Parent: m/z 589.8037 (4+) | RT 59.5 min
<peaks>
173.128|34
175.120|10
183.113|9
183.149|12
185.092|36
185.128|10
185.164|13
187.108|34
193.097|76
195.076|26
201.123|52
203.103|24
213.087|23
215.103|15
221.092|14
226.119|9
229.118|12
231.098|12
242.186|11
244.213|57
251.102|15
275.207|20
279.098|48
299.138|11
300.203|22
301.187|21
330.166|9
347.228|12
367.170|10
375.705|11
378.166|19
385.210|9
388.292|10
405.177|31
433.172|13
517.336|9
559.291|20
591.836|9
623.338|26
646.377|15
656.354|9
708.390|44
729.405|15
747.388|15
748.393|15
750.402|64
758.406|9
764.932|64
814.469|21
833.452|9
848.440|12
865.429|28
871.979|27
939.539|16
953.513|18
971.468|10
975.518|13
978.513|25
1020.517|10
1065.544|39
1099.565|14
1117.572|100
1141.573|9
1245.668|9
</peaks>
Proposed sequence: ETGYYDVLGIKPTASDEEIKK
Posterior probability: 0.99
Alternatives: -
Modifications: none; Bonds covered: 14 of 20; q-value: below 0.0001; Precursor neutral mass: 2355.186 Da; Residues whose order the peaks leave open: E1-T2, G3-Y4, G9-I10, T13-A14, S15-D16
Marked peaks:
203.10  a2
213.09  b2-H2O
231.10  b2
275.21  y2
378.17  int(YDV)
385.21  int(DVLG)
388.29  y3
433.17  b4-H2O
517.34  y4
559.29  y10 2+
623.34  y11 2+
646.38  y5
708.39  y13 2+
764.93  y14 2+
814.47  y15 2+
848.44  y7
871.98  y16 2+
953.51  y17 2+
1020.52  y9
1099.57  y10-H2O
1117.57  y10
1245.67  y11

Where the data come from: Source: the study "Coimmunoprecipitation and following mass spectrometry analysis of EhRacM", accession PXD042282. The specimen is from Entamoeba histolytica HM-1:IMSS. Experimental condition: strain: HM-1:IMSS; material: trophozoites; genotype: HA-EhRacM overexpression; treatment: DSP crosslinking; medium: BIS medium; extract: anti-HA co-immunoprecipitation eluate. Digestion of the proteins employed trypsin. Measurements were performed with Orbitrap Fusion Lumos as the instrument.